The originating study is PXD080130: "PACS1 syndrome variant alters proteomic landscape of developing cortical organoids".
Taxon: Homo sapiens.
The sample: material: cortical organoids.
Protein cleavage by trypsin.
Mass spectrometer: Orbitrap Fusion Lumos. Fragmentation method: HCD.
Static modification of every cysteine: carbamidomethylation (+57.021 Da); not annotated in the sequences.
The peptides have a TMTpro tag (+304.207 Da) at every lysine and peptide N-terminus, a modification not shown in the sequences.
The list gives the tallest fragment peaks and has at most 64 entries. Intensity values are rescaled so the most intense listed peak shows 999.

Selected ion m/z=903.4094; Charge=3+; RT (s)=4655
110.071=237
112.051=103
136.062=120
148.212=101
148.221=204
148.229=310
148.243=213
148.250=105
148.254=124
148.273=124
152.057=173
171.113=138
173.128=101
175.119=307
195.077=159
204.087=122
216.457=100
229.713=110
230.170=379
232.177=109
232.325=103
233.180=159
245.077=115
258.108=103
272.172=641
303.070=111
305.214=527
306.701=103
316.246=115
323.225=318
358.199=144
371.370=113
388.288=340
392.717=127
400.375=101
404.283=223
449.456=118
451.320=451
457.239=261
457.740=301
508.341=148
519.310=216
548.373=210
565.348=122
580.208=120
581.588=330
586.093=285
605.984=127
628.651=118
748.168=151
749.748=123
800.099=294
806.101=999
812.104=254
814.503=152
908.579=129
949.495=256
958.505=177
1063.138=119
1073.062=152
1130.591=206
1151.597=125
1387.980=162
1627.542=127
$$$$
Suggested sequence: VDHGAEIITQS(ph)PGRS(ph)SVAS(ph)PR
Match confidence: 0.15
Other candidates: VDHGAEIITQS(ph)PGRSS(ph)VAS(ph)PR (prob. 0.10); VDHGAEIIT(ph)QS(ph)PGRSSVAS(ph)PR (prob. 0.10); VDHGAEIITQSPGRS(ph)S(ph)VAS(ph)PR (prob. 0.05)
These differ only in where the modification sits.
Measured neutral mass: 2707.206 Da
Peak identities, taking the likeliest candidate:
175.12  y1
272.17  y2
404.28  b1
519.31  b2
392.72  b5++
457.24  b6++
110.07  immonium H
305.21  cleaved tag
457.74  b6++ iso1